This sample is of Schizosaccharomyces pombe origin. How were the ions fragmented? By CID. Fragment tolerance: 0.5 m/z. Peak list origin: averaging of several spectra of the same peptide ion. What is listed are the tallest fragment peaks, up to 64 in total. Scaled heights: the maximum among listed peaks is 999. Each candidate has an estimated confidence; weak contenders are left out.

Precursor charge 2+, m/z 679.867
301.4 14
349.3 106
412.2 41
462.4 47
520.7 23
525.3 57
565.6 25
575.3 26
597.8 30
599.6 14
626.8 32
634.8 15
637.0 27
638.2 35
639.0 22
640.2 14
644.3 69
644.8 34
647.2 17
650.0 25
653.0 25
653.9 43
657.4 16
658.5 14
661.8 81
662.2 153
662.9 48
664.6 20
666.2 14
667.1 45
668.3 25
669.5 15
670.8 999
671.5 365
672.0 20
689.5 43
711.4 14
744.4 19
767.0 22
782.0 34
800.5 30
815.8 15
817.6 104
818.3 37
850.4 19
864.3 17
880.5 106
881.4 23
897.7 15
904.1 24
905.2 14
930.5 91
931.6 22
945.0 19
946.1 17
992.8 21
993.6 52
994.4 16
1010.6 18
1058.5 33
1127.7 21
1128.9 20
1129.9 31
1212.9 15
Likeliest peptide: QTAQLQNLLSDK, very high, 99%
Molecular formula: C57H99N17O21; Monoisotopic mass: 1357.7201 Da; Share of listed intensity explained: 53%; Protein match: Nucleoporin nup211 (nup211, O74424); Residues: 135-146; Protein's organism: Schizosaccharomyces pombe; Order not shown by the fragments: Q1-T2, A3-Q4, S10-K12
Ion assignments:
  349.3 y3
  412.2 b4-NH3
  462.4 y4
  525.3 b5-NH3
  565.6 y10++
  575.3 y5
  670.8 precursor-H2O++
  689.5 y6
  800.5 y7-NH3
  817.6 y7
  880.5 b8-NH3
  881.4 b8-NH3 isotope
  930.5 y8
  931.6 y8 isotope
  992.8 b9-H2O
  993.6 b9-NH3
  994.4 b9-NH3 isotope
  1129.9 y10